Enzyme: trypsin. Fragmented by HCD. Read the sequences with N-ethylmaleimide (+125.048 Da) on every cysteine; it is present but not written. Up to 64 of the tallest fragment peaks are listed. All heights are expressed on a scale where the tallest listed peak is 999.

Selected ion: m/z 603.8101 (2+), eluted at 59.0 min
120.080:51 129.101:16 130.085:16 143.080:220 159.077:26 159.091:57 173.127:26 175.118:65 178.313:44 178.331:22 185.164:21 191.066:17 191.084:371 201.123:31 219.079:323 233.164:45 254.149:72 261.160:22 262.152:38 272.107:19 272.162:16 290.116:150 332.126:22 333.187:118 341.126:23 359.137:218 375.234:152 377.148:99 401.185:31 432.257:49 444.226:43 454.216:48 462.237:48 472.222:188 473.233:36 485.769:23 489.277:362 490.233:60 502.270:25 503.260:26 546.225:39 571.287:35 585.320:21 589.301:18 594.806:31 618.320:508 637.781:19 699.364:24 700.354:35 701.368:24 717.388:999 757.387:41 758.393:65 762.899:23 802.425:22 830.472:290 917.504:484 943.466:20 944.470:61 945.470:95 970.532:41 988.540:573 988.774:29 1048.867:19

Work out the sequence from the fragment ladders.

The neutral mass of the precursor (m/z 603.8101, 2+) is 1205.606 Da.

y ladder, starting at 19.018 for water plus a proton, read from the C-terminus:
y1 175.118: +156.100 = R
y2 262.152: +87.034 = S
y3 333.187: +71.035 = A
y4 432.257: +99.070 = V
y5 489.277: +57.020 = G
y6 618.320: +129.043 = E
y7 717.388: +99.068 = V
y8 830.472: +113.084 = L/I
y9 917.504: +87.032 = S
y10 988.540: +71.036 = A
Step from the final y ion to the whole peptide (MH+): 218.07 = tentatively A + M(+15.99), or M + S, order unknown

b fragments, read from the N-terminus, starting with one proton (1.007):
b2 219.079: +218.072 = tentatively A + M(+15.99), or M + S, order unknown
b3 290.116: +71.037 = A
b4 377.148: +87.032 = S
b5 490.233: +113.085 = L/I
b6 589.301: +99.068 = V
b ion 945.470: +356.169 = tentatively C(+125.05) + K, order unknown
Subtracting water and the last b ion from MH+: 243.13 = tentatively D + K, or R + S, order unknown

That gives (218.072 Da)ASLVEGVASR; these steps do not settle the rest. I and L are not distinguished.

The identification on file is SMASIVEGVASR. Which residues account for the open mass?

218.072 = SM (calculated 218.073)
Total: 1205.607 Da calculated, 1205.606 Da from the precursor.

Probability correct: 99%
Assigned peaks:
717.39  y7
988.54  y10
618.32  y6
917.50  y9
191.08  a2
489.28  y5
219.08  b2
830.47  y8
359.14  b4-H2O
472.22  b5-H2O
290.12  b3
333.19  y3
377.15  b4
945.47  b10
254.15  int. ASI-H2O
175.12  y1
490.23  b5
432.26  y4
462.24  a5
970.53  y10-H2O
262.15  y2
571.29  b6-H2O
201.12  int. SI
594.81  precursor-H2O++
159.08  int. AS
173.13  int. SI-CO
485.77  y10-H2O++
272.11  b3-H2O
589.30  b6
272.16  int. ASI